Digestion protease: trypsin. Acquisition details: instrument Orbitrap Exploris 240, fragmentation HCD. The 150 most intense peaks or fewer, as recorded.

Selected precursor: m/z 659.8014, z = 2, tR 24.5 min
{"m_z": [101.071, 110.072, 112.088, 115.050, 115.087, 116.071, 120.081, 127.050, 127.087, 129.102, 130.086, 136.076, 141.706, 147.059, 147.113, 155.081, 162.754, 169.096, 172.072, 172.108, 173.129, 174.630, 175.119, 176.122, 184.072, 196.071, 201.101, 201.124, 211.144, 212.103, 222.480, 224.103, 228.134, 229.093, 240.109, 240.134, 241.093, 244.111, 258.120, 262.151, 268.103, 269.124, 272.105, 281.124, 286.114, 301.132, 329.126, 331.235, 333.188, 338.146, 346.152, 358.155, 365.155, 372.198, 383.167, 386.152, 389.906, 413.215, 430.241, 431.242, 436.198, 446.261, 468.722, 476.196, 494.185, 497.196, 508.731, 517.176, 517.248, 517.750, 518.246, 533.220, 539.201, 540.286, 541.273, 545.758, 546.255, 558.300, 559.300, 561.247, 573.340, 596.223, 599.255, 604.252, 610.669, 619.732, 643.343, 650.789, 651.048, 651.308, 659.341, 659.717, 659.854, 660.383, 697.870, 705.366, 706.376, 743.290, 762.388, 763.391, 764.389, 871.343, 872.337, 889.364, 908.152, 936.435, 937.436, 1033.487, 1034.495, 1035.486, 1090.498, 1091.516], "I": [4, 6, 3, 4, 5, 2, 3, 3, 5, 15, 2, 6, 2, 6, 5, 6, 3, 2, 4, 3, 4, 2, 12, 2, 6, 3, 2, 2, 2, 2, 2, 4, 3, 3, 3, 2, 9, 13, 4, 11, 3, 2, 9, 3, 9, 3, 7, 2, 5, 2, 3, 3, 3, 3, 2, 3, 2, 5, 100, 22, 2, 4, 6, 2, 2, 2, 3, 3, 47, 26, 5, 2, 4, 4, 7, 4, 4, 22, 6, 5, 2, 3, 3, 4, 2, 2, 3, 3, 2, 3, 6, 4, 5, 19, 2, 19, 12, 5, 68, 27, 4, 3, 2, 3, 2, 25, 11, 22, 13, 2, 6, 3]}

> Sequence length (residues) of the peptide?
Number of residues: 14.

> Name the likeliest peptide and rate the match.
GGGGGPC[+71.0371]GFQPASR [90%]

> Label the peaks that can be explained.
- 101.071: Imm-Q
- 112.088: Imm-R-NH3
- 115.050: b2
- 120.081: Imm-F
- 127.087: int. GP-CO
- 155.081: int. GP
- 169.096: int. PA
- 172.072: b3
- 175.119: y1
- 176.122: y1 isotope
- 212.103: int. GGP
- 229.093: b4
- 244.111: int. PC[+71.0371]-CO
- 258.120: a5
- 262.151: y2
- 268.103: b5-H2O
- 269.124: int. GGGP
- 272.105: int. PC[+71.0371]
- 286.114: b5
- 329.126: int. GPC[+71.0371]
- 333.188: y3
- 365.155: b6-H2O
- 383.167: b6
- 386.152: int. GGPC[+71.0371]
- 413.215: y4-NH3
- 430.241: y4
- 431.242: y4 isotope
- 468.722: y8++
- 476.196: int. PC[+71.0371]GF
- 508.731: y9-NH3++
- 517.248: y9++
- 517.750: y9++ isotope
- 539.201: b7-H2O
- 540.286: y5-H2O
- 541.273: y5-NH3
- 545.758: y10++
- 546.255: y10++ isotope
- 558.300: y5
- 559.300: y5 isotope
- 596.223: b8-H2O
- 604.252: int. PC[+71.0371]GFQ
- 705.366: y6
- 743.290: b9-H2O
- 762.388: y7
- 763.391: y7 isotope
- 764.389: y7 2nd isotope
- 871.343: b10-H2O
- 889.364: b10
- 936.435: y8
- 937.436: y8 isotope
- 1033.487: y9
- 1034.495: y9 isotope

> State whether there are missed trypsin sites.
None present.

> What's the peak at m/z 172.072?
m/z 172.072 is identified as b3, representing the first 3 residues (GGG), charge 1+.

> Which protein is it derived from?
Transcriptional regulator protein Pur-beta (PURB, Q96QR8), residues 11 to 24.